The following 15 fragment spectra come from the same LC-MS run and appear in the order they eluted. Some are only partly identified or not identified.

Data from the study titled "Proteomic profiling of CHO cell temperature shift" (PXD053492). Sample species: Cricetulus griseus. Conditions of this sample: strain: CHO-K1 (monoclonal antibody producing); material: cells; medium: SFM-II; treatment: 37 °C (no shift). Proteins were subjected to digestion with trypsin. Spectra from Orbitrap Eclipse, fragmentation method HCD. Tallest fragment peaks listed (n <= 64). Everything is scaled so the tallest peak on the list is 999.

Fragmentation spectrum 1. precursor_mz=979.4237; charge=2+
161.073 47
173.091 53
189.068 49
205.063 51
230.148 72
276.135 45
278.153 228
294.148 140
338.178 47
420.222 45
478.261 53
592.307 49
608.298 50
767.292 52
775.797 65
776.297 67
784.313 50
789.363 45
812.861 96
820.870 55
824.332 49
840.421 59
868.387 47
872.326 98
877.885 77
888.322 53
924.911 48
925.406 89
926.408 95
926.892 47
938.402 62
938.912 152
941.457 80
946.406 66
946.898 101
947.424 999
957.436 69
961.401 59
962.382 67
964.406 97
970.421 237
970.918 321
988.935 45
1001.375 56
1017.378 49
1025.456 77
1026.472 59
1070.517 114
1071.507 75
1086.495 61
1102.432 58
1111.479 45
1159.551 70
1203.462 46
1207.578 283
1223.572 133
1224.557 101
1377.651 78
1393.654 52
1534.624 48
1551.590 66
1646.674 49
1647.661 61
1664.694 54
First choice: GMESC(cam)GIHETTFNSIM(ox)K
Estimated probability: 0.90
Close rivals: n/a
Fragment assignments:
947.424	prec-CH4SO++
970.918	prec-NH3++
970.421	prec-H2O++
294.148	y2+
1223.572	y10+
872.326	b8+
230.148	y2-CH4SO+
776.297	b14++
1551.590	b14+
1086.495	y9+
1647.661	b15-NH3+
1102.432	b10+
1001.375	b9+
820.870	y14++
1664.694	b15+
1393.654	y12+
767.292	b14-H2O++
608.298	y5+
824.332	b15-NH3++
189.068	b2+
1646.674	b15-H2O+
1534.624	b14-NH3+
161.073	a2+
1203.462	b11+
276.135	y2-H2O+

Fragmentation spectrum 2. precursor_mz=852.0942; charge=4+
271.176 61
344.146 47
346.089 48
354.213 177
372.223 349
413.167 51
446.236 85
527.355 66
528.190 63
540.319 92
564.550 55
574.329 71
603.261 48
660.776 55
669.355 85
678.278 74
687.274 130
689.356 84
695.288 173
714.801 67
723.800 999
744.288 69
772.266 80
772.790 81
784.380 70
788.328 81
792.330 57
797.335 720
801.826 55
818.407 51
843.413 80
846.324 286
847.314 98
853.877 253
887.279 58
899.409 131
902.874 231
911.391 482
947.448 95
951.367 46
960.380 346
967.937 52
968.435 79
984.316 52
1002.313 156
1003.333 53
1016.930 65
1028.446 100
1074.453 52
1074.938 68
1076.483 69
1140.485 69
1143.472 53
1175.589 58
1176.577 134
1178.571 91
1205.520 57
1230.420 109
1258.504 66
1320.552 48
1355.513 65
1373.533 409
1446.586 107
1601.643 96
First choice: KAATPAEDDEDDDIDLFGS(ph)DEEEEDKEAAR
Estimated probability: 0.99
Close rivals: n/a
Fragment assignments:
723.800	y13-H3PO4++
797.335	y14-H3PO4++
911.391	y16-H3PO4++
1373.533	b13+
372.223	b4+
960.380	y16++
846.324	y14++
853.877	y15-H3PO4++
902.874	y15++
354.213	b4-H2O+
695.288	y12-H3PO4++
899.409	b9+
687.274	b13++
1446.586	y13-H3PO4+
1028.446	b10+
1601.643	b15+
947.448	y8+
540.319	b6+
446.236	y4+
669.355	b7+
689.356	y6+
772.790	y13++
968.435	y17-H3PO4++ iso1
678.278	y17+++
574.329	y5+
784.380	b8+
744.288	y12++
1140.485	y20-H3PO4++
1076.483	y9+
1258.504	b12+
1355.513	b13-H2O+
1016.930	y17++
528.190	int PAEDD
271.176	b3+
792.330	b15-H2O++
1205.520	y10+
660.776	y11++
564.550	y14+++
1143.472	b11+
967.937	y17-H3PO4++
818.407	y7+
413.167	int PAED
346.089	int DDD
603.261	y10++
1320.552	y11+
344.146	int DDI
951.367	y16-H2O++

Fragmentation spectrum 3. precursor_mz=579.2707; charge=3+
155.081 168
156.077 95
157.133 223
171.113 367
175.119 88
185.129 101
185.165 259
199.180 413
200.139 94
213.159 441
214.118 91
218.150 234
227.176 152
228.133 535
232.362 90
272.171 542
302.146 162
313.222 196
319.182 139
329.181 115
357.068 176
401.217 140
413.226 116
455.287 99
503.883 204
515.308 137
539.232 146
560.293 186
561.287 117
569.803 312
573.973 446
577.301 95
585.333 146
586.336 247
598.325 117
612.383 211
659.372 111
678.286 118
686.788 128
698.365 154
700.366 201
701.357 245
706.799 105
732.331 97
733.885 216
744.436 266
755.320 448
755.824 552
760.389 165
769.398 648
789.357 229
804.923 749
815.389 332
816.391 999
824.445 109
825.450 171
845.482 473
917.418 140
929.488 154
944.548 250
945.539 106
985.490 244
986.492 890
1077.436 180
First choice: IIPGFMC(cam)QGGDFTRH
Estimated probability: 0.99
Close rivals: n/a
Fragment assignments:
755.824	y13++ iso1
755.320	y13++
199.180	a2+
789.357	y7+
503.883	y13+++
560.293	y4+
1077.436	y9+
227.176	b2+
539.232	y9++
917.418	y8+
678.286	y11++
413.226	y3+
706.799	y12++
732.331	y6+
156.077	y1+

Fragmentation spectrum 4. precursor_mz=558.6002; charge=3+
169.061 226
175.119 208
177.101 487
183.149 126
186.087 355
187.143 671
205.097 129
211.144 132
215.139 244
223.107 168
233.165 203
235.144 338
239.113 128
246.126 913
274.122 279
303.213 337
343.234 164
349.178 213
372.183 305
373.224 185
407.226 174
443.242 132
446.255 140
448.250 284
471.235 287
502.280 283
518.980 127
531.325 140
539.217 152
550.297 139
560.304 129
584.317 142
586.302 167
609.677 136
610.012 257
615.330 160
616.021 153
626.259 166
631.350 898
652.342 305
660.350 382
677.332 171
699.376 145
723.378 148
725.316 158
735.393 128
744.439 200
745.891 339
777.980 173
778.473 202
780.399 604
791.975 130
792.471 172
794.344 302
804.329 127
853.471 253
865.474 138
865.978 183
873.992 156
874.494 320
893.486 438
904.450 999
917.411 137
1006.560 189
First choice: THNGESVSYLFSHVP
Estimated probability: 0.80
Close rivals: n/a
Fragment assignments:
794.344	b8-H2O+
215.139	y2+
586.302	y5+
626.259	b6+
725.316	b7+
539.217	b5+
699.376	y6+
239.113	b2+

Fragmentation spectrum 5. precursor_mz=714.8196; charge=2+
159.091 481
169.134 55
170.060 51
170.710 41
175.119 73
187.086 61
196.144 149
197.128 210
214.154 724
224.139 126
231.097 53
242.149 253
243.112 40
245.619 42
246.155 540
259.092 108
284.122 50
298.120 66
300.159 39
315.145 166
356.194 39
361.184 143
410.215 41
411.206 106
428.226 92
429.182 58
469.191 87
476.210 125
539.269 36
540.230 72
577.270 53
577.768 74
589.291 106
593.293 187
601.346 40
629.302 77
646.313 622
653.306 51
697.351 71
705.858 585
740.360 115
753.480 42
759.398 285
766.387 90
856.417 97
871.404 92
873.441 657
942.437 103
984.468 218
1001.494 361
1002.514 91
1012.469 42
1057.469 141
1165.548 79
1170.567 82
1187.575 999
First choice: EELDAMFPEGYK
Estimated probability: 0.90
Close rivals: n/a
Fragment assignments:
593.293	y5+
1057.469	y9+
740.360	y6+
259.092	b2+
942.437	y8+
871.404	y7+
469.191	b4-H2O+
1170.567	y10+
577.768	y10-NH3++ iso1
540.230	b5-H2O+
577.270	y10-NH3++
231.097	a2+

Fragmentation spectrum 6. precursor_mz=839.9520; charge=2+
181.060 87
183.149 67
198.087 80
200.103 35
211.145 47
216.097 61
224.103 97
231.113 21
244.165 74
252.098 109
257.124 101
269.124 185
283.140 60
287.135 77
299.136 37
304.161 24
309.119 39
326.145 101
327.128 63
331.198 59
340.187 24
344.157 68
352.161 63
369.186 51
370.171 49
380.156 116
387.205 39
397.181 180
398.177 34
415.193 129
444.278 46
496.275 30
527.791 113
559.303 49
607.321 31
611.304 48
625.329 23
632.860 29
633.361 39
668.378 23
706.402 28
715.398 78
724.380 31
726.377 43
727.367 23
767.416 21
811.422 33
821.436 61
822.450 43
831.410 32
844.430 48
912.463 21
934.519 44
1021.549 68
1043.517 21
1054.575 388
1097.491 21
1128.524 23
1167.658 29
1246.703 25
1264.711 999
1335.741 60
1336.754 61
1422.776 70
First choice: GAQSAPLPLEGVDISPK
Estimated probability: 0.99
Close rivals: n/a
Fragment assignments:
1264.711	y12+
1054.575	y10+
269.124	int AQS-H2O
397.181	b5-H2O+
415.193	b5+
527.791	y10++
326.145	b4-H2O+
257.124	b3+
198.087	int QS-H2O
715.398	y7+
287.135	int AQS
244.165	y2+
1422.776	y14+
344.157	b4+
183.149	int PL-CO
327.128	b4-NH3+
216.097	int QS
1336.754	y13+ iso1
1335.741	y13+
331.198	y3+
559.303	y5+
611.304	int PLEGVD
844.430	y8+
211.145	int PL
444.278	y4+
633.361	y12++ iso1
200.103	int AQ
607.321	b7-H2O+
496.275	int PLEGV
632.860	y12++
1167.658	y11+
1246.703	y12-H2O+
340.187	int PLE
625.329	b7+
668.378	y13++
767.416	y15-NH3++

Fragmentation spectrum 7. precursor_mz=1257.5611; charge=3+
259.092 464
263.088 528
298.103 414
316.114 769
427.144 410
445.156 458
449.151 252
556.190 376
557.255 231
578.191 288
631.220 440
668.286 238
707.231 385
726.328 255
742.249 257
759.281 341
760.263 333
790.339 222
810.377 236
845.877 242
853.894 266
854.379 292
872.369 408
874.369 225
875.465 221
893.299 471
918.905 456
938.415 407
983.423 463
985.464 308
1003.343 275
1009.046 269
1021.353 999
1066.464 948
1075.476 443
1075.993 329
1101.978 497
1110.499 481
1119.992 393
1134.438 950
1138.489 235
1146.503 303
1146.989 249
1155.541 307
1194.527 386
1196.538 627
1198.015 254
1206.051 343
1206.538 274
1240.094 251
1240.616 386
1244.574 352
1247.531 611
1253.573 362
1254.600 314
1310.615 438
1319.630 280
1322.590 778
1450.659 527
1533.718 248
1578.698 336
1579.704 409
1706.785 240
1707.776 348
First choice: AAC(cam)EQLHQQQQQQQEETTAATLLLQGEEEGEED picked at isotope +1
Estimated probability: 0.40
Close rivals: AAC(cam)EQLHQQQQQQ(deam)QEETTAATLLLQGEEEGEED, probability 0.25; AAC(cam)EQLHQQQQQQQ(deam)EETTAATLLLQGEEEGEED, probability 0.15; AAC(cam)EQLHQQQQQ(deam)QQEETTAATLLLQGEEEGEED, probability 0.05
Fragment assignments, taking the likeliest candidate:
1021.353	y9+
1134.438	y10+
1066.464	b9+
1322.590	b11+
316.114	int GEE
1196.538	b21-H2O++
1247.531	y11+
263.088	y2+
1450.659	b12+
1110.499	b19-H2O++
893.299	y8+
259.092	int EE
445.156	int GEEE
1075.476	b18-NH3++
298.103	int GEE-H2O
1579.704	b13+ iso1
938.415	b8+
1194.527	b10+
707.231	y6+
1253.573	b22-NH3++
1707.776	b14+ iso1
1578.698	b13+
1146.503	b20-NH3++
578.191	y5+
1003.343	y9-H2O+
853.894	b14++
449.151	y4+
1706.785	b14+

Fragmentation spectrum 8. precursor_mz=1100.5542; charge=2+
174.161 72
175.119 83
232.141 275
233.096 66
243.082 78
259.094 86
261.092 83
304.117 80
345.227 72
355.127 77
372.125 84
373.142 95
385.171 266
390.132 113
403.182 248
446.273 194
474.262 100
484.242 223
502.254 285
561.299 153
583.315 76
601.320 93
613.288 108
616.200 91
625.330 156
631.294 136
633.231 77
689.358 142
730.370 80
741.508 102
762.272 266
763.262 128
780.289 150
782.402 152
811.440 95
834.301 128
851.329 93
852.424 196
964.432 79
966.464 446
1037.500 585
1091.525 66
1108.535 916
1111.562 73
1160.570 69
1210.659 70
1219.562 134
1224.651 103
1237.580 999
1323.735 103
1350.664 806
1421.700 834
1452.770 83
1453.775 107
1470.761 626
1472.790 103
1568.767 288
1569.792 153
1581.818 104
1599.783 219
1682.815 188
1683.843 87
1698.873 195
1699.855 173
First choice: VSDTVVEPYNATLSVHQLVE
Estimated probability: 0.90
Close rivals: n/a
Fragment assignments:
1470.761	y13+
502.254	b5+
385.171	b4-H2O+
403.182	b4+
484.242	b5-H2O+
1599.783	y14+
1698.873	y15+
625.330	y5+
1453.775	y13-H2O+ iso1
1581.818	y14-H2O+
811.440	y7+
601.320	b6+
1452.770	y13-H2O+
304.117	int SDT
730.370	b7+
583.315	b6-H2O+
1210.659	y11+

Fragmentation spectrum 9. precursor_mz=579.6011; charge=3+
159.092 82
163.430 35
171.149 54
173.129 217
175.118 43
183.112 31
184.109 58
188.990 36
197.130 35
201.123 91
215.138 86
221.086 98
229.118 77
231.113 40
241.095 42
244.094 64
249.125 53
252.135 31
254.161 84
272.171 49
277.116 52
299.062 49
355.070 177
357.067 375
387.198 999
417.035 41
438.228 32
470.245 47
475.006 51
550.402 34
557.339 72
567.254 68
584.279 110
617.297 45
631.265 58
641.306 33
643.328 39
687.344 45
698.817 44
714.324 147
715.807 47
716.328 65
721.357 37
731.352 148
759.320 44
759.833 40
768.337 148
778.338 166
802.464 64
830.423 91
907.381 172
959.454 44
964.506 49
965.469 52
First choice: NPPGFAFVEFEDPRD
Estimated probability: 0.90
Close rivals: n/a
Fragment assignments:
387.198	y3+
907.381	y7+
778.338	y6+
731.352	b7+
714.324	b7-NH3+
584.279	b6+
201.123	int VE-CO
830.423	b8+
254.161	int PR
229.118	int VE
567.254	b6-NH3+
631.265	y5+
184.109	a2+
249.125	int EF-CO
277.116	int EF
959.454	b9+
252.135	int PPG

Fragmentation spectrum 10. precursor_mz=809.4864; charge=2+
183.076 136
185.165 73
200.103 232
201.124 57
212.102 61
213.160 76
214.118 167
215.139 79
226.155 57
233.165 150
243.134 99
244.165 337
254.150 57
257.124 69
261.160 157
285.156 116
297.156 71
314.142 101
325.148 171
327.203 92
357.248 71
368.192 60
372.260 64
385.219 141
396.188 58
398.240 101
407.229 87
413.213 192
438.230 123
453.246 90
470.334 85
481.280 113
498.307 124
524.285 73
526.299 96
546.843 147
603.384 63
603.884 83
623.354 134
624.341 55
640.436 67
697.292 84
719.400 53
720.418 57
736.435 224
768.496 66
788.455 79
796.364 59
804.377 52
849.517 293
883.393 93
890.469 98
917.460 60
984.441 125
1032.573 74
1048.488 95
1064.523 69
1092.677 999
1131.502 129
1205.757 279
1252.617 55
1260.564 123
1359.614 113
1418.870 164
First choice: AQGGVLPNIQAVLLPK
Estimated probability: 0.99
Close rivals: n/a
Fragment assignments:
1092.677	y10+
244.165	y2+
1205.757	y11+
200.103	b2+
413.213	b5+
214.118	int GGV
1418.870	y14+
546.843	y10++
385.219	a5+
183.076	b2-NH3+
623.354	b7+
314.142	b4+
526.299	b6+
327.203	int GGVL
453.246	int PNIQ
470.334	y4+
603.884	y11++ iso1
213.160	int VL
524.285	int PNIQA
185.165	int VL-CO
357.248	y3+
257.124	b3+
640.436	y6+
768.496	y7+
603.384	y11++
212.102	int PN
396.188	b5-NH3+
226.155	y2-H2O+

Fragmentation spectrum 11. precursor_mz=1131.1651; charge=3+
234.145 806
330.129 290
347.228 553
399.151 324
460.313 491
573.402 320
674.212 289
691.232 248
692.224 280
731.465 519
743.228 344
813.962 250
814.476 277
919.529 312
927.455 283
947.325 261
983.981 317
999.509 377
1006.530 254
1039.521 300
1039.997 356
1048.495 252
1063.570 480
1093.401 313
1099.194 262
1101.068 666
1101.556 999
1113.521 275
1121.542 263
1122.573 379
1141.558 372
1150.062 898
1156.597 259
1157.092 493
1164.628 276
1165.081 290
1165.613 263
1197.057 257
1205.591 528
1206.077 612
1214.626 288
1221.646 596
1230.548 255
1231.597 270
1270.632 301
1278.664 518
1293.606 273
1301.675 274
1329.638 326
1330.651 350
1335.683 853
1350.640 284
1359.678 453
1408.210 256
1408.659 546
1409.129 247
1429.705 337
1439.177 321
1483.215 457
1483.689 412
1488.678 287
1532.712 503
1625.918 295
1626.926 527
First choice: EAESC(cam)DC(cam)LQGFQLTHS(ph)LGGGTGSGMGTLLISK
Estimated probability: 0.75
Close rivals: EAESC(cam)DC(cam)LQGFQLT(ph)HSLGGGTGSGMGTLLISK, probability 0.25
The site of the modification is ambiguous.
Fragment assignments, taking the likeliest candidate:
1150.062	y23++
1335.683	y15+
234.145	y2+
1101.068	y23-H3PO4++
1221.646	y13+
347.228	y3+
1205.591	y24-NH3++
731.465	y7+
1278.664	y14+
460.313	y4+
1063.570	y11+
1141.558	y23-NH3++
399.151	b4-H2O+
1439.177	y28-H3PO4++
573.402	y5+
983.981	y20++
1093.401	b9+
919.529	y9+
1270.632	y25++
1039.521	y21-NH3++
1165.081	y24-H3PO4++
330.129	b3+
674.212	b6-H2O+
1350.640	y26++
927.455	y19++
692.224	b6+
1164.628	y12+
1301.675	y26-H3PO4++
1121.542	y22++
947.325	b8-H2O+

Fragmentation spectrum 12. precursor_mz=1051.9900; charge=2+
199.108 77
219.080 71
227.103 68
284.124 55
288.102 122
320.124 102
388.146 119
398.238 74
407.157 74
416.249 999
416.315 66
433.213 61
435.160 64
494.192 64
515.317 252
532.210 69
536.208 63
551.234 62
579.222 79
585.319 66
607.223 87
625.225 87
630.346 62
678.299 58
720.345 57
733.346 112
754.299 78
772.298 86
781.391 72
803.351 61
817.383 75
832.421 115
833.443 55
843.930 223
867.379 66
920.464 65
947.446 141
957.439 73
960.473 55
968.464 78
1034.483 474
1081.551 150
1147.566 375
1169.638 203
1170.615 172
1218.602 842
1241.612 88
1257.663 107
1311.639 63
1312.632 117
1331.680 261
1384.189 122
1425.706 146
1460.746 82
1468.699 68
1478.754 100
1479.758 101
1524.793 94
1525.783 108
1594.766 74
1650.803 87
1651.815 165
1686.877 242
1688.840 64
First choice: MSSFGDFIALSDVCDVPTAK
Estimated probability: 0.99
Close rivals: n/a
Fragment assignments:
416.249	y4+
1218.602	y12+
1034.483	y10+
1147.566	y11+
1331.680	y13+
515.317	y5+
1651.815	y16+ iso1
947.446	y9+
288.102	b3-H2O+
832.421	y8+
733.346	y7+
320.124	int FGD
1479.758	y14+ iso1
1478.754	y14+
625.225	b6+
1650.803	y16+
607.223	b6-H2O+
772.298	b7+
1460.746	y14-H2O+
199.108	int PT
817.383	y16-NH3++
398.238	y4-H2O+
407.157	int SFGD
219.080	b2+
867.379	b8-H2O+
630.346	y6+

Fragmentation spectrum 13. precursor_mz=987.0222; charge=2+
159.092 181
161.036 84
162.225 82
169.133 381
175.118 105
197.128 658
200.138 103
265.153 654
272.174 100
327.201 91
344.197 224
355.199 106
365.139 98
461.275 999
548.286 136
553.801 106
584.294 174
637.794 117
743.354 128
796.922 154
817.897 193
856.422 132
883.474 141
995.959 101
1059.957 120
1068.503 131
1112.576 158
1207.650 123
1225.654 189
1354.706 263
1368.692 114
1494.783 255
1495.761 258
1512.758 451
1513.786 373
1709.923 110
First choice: DAIKPNLMQTLEGTPVFV
Estimated probability: 0.90
Close rivals: n/a
Fragment assignments:
461.275	y4+
197.128	int PV
265.153	y2+
1512.758	b14+
169.133	int PV-CO
1354.706	b12+
1495.761	b14-NH3+
1494.783	b14-H2O+
344.197	int PVF
1225.654	b11+
1112.576	b10+
883.474	b8+
548.286	b10-NH3++
1207.650	b11-H2O+
355.199	int GTPV

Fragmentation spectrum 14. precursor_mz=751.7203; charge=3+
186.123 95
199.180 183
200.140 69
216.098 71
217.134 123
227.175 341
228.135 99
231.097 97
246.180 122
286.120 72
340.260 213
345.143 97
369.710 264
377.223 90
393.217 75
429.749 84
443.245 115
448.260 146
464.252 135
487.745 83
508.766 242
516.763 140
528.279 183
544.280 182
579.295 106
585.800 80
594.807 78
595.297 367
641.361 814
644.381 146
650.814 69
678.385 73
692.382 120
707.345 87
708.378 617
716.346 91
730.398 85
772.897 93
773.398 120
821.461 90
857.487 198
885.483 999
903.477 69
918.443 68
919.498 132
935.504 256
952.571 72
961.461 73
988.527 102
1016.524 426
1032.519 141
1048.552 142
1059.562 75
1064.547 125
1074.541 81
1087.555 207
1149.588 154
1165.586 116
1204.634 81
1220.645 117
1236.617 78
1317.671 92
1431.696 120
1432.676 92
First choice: IREELPFMATENIIMAM(ox)VK picked at isotope +1
Estimated probability: 0.80
Close rivals: IREELPFMATENIIM(ox)AMVK picked at isotope +1, probability 0.20
The site of the modification is ambiguous.
Fragment assignments, taking the likeliest candidate:
885.483	b7+
641.361	b5+
708.378	y6+
1016.524	b8+
595.297	y5+
227.175	int II
369.710	b6++
935.504	y8+
508.766	b8++
1087.555	b9+
857.487	a7+
199.180	int II-CO
528.279	b4+
544.280	b9++
644.381	y6-CH4SO+
464.252	y4+
1064.547	y9+
246.180	y2+
773.398	b13++ iso1
1431.696	b12+
1165.586	y10+
443.245	b7++
988.527	a8+
228.135	int NI
231.097	int TE
345.143	int TEN
772.897	b13++
716.346	b12++
821.461	y7+
707.345	b12-H2O++
585.800	b10-H2O++
594.807	b10++
1236.617	y11+
1059.562	a9+
393.217	y3+
200.140	int NI-CO
650.814	b11-NH3++

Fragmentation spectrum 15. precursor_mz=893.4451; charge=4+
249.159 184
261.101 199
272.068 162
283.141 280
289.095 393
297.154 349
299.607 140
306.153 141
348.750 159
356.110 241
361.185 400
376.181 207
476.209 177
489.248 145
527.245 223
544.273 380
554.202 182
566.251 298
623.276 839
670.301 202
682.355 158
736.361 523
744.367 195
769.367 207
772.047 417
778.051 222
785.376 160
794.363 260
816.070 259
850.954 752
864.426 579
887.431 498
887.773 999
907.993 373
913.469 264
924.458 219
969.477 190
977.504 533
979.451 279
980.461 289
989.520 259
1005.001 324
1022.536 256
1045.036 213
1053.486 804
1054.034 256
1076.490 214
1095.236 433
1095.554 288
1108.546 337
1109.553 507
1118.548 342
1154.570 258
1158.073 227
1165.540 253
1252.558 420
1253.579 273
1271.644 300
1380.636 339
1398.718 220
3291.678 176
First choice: QC(cam)PNAVVLFDEVDKAHPDVLTIMLQLFDEGR picked at isotope +1
Estimated probability: 0.90
Close rivals: n/a
Fragment assignments:
623.276	y5+
864.426	y7+
977.504	y8+
736.361	y6+
1109.553	y9+ iso1
361.185	y3+
289.095	b2+
1108.546	y9+
283.141	int PNA
769.367	b7+
670.301	b6+
261.101	a2+
969.477	y17-NH3++
554.202	b5-NH3+
476.209	y4+
272.068	b2-NH3+
489.248	y8++
306.153	int AHP